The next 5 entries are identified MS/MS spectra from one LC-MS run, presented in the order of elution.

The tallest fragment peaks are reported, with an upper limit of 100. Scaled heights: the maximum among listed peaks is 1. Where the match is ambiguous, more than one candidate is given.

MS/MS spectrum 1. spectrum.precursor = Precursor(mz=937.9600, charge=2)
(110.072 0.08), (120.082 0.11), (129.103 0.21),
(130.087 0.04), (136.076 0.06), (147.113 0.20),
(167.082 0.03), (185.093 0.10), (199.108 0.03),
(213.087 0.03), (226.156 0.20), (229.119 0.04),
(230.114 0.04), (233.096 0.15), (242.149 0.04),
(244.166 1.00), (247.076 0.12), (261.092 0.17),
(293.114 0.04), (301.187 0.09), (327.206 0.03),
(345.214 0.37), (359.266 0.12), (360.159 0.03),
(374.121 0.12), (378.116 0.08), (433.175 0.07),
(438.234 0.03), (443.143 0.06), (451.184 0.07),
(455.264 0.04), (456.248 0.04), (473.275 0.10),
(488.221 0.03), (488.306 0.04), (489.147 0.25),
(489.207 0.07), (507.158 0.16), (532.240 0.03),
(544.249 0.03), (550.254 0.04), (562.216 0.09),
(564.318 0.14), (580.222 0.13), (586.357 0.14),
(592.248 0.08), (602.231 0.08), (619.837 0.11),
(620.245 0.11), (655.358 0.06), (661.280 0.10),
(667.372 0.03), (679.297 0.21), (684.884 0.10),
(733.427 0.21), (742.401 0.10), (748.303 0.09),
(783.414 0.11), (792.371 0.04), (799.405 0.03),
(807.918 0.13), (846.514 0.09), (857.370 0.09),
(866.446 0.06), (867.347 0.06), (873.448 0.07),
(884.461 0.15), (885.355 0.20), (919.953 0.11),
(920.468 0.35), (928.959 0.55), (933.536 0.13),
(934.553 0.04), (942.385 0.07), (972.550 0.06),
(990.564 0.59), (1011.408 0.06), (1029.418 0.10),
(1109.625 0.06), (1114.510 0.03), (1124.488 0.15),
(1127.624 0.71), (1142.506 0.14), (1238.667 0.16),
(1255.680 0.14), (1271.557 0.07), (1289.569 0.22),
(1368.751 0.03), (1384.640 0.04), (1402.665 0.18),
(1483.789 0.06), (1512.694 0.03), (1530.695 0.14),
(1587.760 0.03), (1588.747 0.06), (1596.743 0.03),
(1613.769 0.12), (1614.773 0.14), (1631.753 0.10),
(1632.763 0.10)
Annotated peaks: {"147.113": "y1 +K", "244.166": "y2 +P", "345.214": "y3 +T", "473.275": "y4 +Q", "586.357": "y5 +L", "733.427": "y6 +F", "846.514": "y7 +L", "933.536": "y8 +S", "990.564": "y9 +G", "1127.624": "y10 +H", "564.318": "y10²⁺", "1255.680": "y11 +Q", "1368.751": "y12 +L", "684.884": "y12²⁺", "1483.789": "y13 +D", "742.401": "y13²⁺", "807.918": "y14²⁺ +M", "873.448": "y15²⁺ +M", "261.092": "b2 +EM", "507.158": "b4 +MD", "620.245": "b5 +L", "748.303": "b6 +Q", "885.355": "b7 +H", "942.385": "b8 +G", "1029.418": "b9 +S", "1142.506": "b10 +L", "1289.569": "b11 +F", "1402.665": "b12 +L", "1530.695": "b13 +Q", "1631.753": "b14 +T", "129.103": "y1-H2O", "130.087": "y1-NH3", "226.156": "y2-H2O", "327.206": "y3-H2O", "455.264": "y4-H2O", "456.248": "y4-NH3", "972.550": "y9-H2O", "1109.625": "y10-H2O", "1238.667": "y11-NH3", "619.837": "y11-NH3²⁺", "799.405": "y14-NH3²⁺", "374.121": "b3-H2O", "489.147": "b4-H2O", "602.231": "b5-H2O", "867.347": "b7-H2O", "1011.408": "b9-H2O", "1124.488": "b10-H2O", "1271.557": "b11-H2O", "1384.640": "b12-H2O", "1512.694": "b13-H2O", "1613.769": "b14-H2O", "233.096": "a2", "592.248": "a5", "857.370": "a7", "1114.510": "a10", "928.959": "parent-H2O²⁺", "199.108": "int TP", "229.119": "int DL", "230.114": "int QT", "242.149": "int LQ", "247.076": "int MD", "360.159": "int MDL", "378.116": "int MMD", "488.221": "int MDLQ", "110.072": "imm H", "120.082": "imm F", "1614.773": "b14-H2O isotope", "1632.763": "b14 isotope"}
Top candidate: EMMDLQHGSLFLQTPK [0.99]
Formula: C82H131N21O25S2; Calculated monoisotopic mass: 1873.9066 Da; Error: -0.6 ppm; From protein: L-lactate dehydrogenase B chain (LDHB, P07195); Protein's organism: Homo sapiens

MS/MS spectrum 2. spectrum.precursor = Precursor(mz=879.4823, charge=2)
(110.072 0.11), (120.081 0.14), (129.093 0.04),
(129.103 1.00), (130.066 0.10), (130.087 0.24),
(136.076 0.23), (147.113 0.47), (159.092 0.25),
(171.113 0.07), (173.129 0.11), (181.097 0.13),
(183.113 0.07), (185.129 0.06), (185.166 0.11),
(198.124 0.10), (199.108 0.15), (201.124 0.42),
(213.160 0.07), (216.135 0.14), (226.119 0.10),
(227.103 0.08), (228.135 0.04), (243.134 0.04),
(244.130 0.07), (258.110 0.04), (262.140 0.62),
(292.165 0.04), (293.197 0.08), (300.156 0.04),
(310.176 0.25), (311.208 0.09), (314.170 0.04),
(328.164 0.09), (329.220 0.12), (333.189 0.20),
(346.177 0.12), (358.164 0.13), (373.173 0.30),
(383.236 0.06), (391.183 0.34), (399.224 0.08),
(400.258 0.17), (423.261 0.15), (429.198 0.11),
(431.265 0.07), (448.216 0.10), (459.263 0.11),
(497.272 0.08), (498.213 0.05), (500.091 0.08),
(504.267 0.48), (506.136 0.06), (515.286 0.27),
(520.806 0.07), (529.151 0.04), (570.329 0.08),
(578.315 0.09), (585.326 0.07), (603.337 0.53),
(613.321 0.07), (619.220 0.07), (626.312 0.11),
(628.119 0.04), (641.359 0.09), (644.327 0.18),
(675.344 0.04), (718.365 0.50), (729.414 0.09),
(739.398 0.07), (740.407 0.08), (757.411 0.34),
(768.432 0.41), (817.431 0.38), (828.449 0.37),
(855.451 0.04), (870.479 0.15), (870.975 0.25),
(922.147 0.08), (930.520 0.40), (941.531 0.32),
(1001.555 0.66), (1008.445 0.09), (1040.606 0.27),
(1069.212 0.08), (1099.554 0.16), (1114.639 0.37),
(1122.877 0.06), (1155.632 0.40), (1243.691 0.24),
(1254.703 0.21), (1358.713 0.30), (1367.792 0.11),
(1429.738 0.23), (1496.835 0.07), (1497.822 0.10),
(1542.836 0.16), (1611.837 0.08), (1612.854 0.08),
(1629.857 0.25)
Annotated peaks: {"147.113": "y1 +K", "262.140": "y2 +D", "391.183": "y3 +E", "504.267": "y4 +L", "603.337": "y5 +V", "718.365": "y6 +D", "817.431": "y7 +V", "930.520": "y8 +L", "1001.555": "y9 +A", "1114.639": "y10 +L", "1243.691": "y11 +E", "1358.713": "y12 +D", "1429.738": "y13 +A", "1542.836": "y14 +L", "1629.857": "y15 +S", "216.135": "b2 +KS", "329.220": "b3 +L", "400.258": "b4 +A", "515.286": "b5 +D", "644.327": "b6 +E", "757.411": "b7 +L", "828.449": "b8 +A", "941.531": "b9 +L", "1040.606": "b10 +V", "520.806": "b10²⁺", "1155.632": "b11 +D", "578.315": "b11²⁺", "1254.703": "b12 +V", "1367.792": "b13 +L", "1496.835": "b14 +E", "1611.837": "b15 +D", "129.103": "y1-H2O", "130.087": "y1-NH3", "244.130": "y2-H2O", "373.173": "y3-H2O", "585.326": "y5-H2O", "1612.854": "y15-NH3", "198.124": "b2-H2O", "199.108": "b2-NH3", "311.208": "b3-H2O", "383.236": "b4-NH3", "497.272": "b5-H2O", "626.312": "b6-H2O", "739.398": "b7-H2O", "740.407": "b14-NH3²⁺", "729.414": "a7", "870.479": "parent-H2O²⁺", "870.975": "parent-NH3²⁺", "173.129": "int SL-CO", "183.113": "int SL-H2O", "185.129": "int LA", "185.166": "int LV-CO", "201.124": "int SL", "213.160": "int LV", "243.134": "int EL", "300.156": "int LAD", "314.170": "int ELA", "358.164": "int DEL", "399.224": "int ALVD", "429.198": "int LADE"}
Top candidate: KSLADELALVDVLEDK [0.99]
Formula: C77H132N18O28; Calculated monoisotopic mass: 1756.9458 Da; Error: +2.4 ppm; From protein: L-lactate dehydrogenase B chain (LDHB, P07195); Protein's organism: Homo sapiens

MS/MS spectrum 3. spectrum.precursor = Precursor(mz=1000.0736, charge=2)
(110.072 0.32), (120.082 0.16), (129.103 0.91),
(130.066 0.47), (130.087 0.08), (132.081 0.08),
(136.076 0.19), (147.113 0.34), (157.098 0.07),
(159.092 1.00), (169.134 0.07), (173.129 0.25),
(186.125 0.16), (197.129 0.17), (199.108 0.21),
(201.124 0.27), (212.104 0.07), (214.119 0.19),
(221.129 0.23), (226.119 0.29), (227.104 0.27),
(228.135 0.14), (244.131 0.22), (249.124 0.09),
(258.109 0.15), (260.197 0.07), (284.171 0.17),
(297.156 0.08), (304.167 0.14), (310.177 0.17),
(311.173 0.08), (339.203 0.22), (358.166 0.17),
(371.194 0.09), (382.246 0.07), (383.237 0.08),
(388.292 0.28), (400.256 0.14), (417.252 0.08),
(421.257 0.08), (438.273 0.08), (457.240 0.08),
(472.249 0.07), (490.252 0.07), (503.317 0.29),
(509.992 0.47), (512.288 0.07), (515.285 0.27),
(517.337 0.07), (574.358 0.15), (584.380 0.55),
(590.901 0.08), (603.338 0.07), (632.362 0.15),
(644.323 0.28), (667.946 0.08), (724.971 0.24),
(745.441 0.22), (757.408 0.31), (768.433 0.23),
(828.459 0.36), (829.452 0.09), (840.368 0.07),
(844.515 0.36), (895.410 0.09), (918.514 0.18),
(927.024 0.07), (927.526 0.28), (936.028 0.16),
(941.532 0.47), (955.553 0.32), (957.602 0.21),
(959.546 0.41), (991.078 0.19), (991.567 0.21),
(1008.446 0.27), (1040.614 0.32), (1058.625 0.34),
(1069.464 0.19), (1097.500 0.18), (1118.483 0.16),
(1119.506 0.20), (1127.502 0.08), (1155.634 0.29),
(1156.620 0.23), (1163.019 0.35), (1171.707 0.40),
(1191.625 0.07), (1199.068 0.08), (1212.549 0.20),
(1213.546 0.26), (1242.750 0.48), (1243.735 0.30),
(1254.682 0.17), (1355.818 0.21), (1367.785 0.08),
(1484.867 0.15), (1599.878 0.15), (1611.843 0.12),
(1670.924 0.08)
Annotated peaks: {"147.113": "y1 +K", "260.197": "y2 +L", "388.292": "y3 +K", "503.317": "y4 +D", "632.362": "y5 +E", "745.441": "y6 +L", "844.515": "y7 +V", "959.546": "y8 +D", "1058.625": "y9 +V", "1171.707": "y10 +L", "1242.750": "y11 +A", "1355.818": "y12 +L", "1484.867": "y13 +E", "1599.878": "y14 +D", "1670.924": "y15 +A", "936.028": "y17²⁺ +SL", "400.256": "b4", "515.285": "b5 +D", "644.323": "b6 +E", "757.408": "b7 +L", "828.459": "b8 +A", "941.532": "b9 +L", "1040.614": "b10 +V", "1155.634": "b11 +D", "1254.682": "b12 +V", "1367.785": "b13 +L", "1611.843": "b15 +ED", "927.024": "b17²⁺ +KL", "129.103": "y1-H2O", "130.087": "y1-NH3", "927.526": "y17-NH3²⁺", "199.108": "b2-NH3", "382.246": "b4-H2O", "512.288": "b10-NH3²⁺", "918.514": "b17-NH3²⁺", "991.078": "parent-H2O²⁺", "991.567": "parent-NH3²⁺"}
Top candidate: KSLADELALVDVLEDKLK [0.99]
Formula: C89H155N21O30; Calculated monoisotopic mass: 1998.1249 Da; Error: +3.9 ppm; From protein: L-lactate dehydrogenase B chain (LDHB, P07195); Protein's organism: Homo sapiens

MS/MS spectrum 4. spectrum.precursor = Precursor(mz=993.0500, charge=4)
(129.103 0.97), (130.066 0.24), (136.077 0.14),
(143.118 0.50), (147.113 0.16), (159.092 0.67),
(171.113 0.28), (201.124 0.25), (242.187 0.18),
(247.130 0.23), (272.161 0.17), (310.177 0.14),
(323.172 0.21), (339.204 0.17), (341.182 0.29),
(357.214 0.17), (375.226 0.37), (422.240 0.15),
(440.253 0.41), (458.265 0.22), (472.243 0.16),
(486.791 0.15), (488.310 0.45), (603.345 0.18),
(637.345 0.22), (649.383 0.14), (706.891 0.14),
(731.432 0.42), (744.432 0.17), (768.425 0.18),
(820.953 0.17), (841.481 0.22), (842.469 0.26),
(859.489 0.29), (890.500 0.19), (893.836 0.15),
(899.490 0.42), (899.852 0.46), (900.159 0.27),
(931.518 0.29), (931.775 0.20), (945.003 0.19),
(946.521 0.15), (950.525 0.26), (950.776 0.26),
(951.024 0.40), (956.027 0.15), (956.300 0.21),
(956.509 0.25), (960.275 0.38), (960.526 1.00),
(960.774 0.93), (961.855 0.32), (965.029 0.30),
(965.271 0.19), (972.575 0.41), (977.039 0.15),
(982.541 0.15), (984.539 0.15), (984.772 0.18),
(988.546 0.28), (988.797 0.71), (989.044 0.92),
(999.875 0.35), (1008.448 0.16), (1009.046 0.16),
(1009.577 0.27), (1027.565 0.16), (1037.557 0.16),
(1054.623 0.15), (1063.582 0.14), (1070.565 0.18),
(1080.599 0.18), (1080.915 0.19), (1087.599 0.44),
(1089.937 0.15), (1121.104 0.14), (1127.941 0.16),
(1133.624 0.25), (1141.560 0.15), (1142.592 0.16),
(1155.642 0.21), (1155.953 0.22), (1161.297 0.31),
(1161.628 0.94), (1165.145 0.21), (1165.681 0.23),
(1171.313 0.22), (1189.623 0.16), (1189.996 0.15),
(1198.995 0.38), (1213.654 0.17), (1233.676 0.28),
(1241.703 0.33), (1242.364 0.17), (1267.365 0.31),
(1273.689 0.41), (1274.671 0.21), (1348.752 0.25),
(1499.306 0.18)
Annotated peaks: {"247.130": "y2 +DL", "375.226": "y3 +K", "488.310": "y4 +L", "603.345": "y5 +D", "731.432": "y6 +K", "859.489": "y7 +Q", "972.575": "y8 +I", "486.791": "y8²⁺", "1087.599": "y9 +D", "1273.689": "y10 +W", "637.345": "y10²⁺", "945.003": "y16²⁺", "1009.046": "y17²⁺ +K", "1165.145": "y20²⁺ +AQL", "1133.624": "y29³⁺", "1171.313": "y30³⁺ +I", "950.525": "y33⁴⁺ +TSV", "171.113": "b2 +GL", "272.161": "b3 +T", "458.265": "b5 +SV", "1054.623": "b10", "649.383": "b12²⁺ +KD", "706.891": "b13²⁺ +D", "820.953": "b15²⁺ +EV", "977.039": "b18²⁺ +AQL", "1241.703": "b23²⁺", "1348.752": "b25²⁺ +TL", "899.490": "b25³⁺", "1499.306": "b27²⁺ +WD", "999.875": "b27³⁺", "1037.557": "b28³⁺ +I", "1161.297": "b31³⁺ +QKD", "1198.995": "b32³⁺ +L", "357.214": "y3-H2O", "841.481": "y7-H2O", "842.469": "y7-NH3", "1070.565": "y9-NH3", "1121.104": "y19-NH3²⁺", "341.182": "b4-H2O", "440.253": "b5-H2O", "1165.681": "b11-NH3", "143.118": "a2", "988.546": "parent-H2O⁴⁺", "988.797": "parent-NH3⁴⁺", "242.187": "int KL", "472.243": "int LKDD", "159.092": "imm W", "950.776": "y33⁴⁺ isotope", "951.024": "y33⁴⁺ 2nd isotope", "989.044": "parent-NH3⁴⁺ isotope", "1161.628": "b31³⁺ isotope"}
Top candidate: GLTSVINQKLKDDEVAQLKKSADTLWDIQKDLKDL [0.99]
Formula: C175H294N46O58; Calculated monoisotopic mass: 3968.1470 Da; Error: +6.0 ppm; From protein: L-lactate dehydrogenase B chain (LDHB, P07195); Protein's organism: Homo sapiens

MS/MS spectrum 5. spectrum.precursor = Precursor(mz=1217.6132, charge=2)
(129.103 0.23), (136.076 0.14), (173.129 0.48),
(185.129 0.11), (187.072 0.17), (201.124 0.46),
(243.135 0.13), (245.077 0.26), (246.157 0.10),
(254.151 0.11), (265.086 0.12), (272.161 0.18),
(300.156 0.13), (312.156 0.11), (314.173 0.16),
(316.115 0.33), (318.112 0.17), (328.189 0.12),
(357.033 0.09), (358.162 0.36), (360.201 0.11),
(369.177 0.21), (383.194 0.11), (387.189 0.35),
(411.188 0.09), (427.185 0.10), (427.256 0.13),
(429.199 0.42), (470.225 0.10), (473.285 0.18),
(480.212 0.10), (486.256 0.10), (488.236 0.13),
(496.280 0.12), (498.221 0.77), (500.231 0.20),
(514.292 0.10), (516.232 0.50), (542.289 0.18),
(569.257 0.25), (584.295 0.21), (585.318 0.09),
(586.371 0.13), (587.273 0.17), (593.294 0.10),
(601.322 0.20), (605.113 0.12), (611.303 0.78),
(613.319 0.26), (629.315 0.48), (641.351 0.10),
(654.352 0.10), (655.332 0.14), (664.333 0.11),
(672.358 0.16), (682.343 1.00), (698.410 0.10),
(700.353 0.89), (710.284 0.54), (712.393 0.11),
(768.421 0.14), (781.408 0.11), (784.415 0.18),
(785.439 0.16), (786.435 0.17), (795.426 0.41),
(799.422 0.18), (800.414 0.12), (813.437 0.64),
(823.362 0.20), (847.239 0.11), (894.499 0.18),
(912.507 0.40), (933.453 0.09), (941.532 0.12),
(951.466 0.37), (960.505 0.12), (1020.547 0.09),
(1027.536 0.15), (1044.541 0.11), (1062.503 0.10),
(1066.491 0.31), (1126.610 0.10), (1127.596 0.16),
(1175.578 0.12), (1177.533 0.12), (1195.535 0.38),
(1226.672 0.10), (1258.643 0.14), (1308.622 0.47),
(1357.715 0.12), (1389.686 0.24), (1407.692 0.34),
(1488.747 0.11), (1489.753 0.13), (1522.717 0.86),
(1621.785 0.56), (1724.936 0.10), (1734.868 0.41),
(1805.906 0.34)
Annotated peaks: {"265.086": "y2 +MD", "710.284": "y6", "951.466": "y8 +KL", "1066.491": "y9 +D", "1195.535": "y10 +E", "1308.622": "y11 +L", "1407.692": "y12 +V", "1522.717": "y13 +D", "1621.785": "y14 +V", "1734.868": "y15 +L", "1805.906": "y16 +A", "201.124": "b2 +SL", "272.161": "b3 +A", "387.189": "b4 +D", "516.232": "b5 +E", "629.315": "b6 +L", "700.353": "b7 +A", "813.437": "b8 +L", "912.507": "b9 +V", "1027.536": "b10 +D", "1126.610": "b11 +V", "1724.936": "b16", "933.453": "y8-H2O", "1177.533": "y10-H2O", "1389.686": "y12-H2O", "254.151": "b3-H2O", "369.177": "b4-H2O", "498.221": "b5-H2O", "611.303": "b6-H2O", "682.343": "b7-H2O", "795.426": "b8-H2O", "894.499": "b9-H2O", "173.129": "a2", "488.236": "a5", "601.322": "a6", "672.358": "a7", "785.439": "a8", "185.129": "int LA", "187.072": "int AD", "243.135": "int EL", "245.077": "int DE", "300.156": "int LAD", "314.173": "int ELA", "316.115": "int ADE", "318.112": "int GEM", "328.189": "int LVD", "358.162": "int DEL", "427.256": "int ELAL", "429.199": "int LADE", "486.256": "int LEDK"}
Top candidate: SLADELALVDVLEDKLKGEMMD [0.99]
Formula: C104H176N24O38S2; Calculated monoisotopic mass: 2433.2019 Da; Error: +4.1 ppm; From protein: L-lactate dehydrogenase B chain (LDHB, P07195); Protein's organism: Homo sapiens

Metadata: The sample material stems from Homo sapiens. Peptide fragmentation: HCD.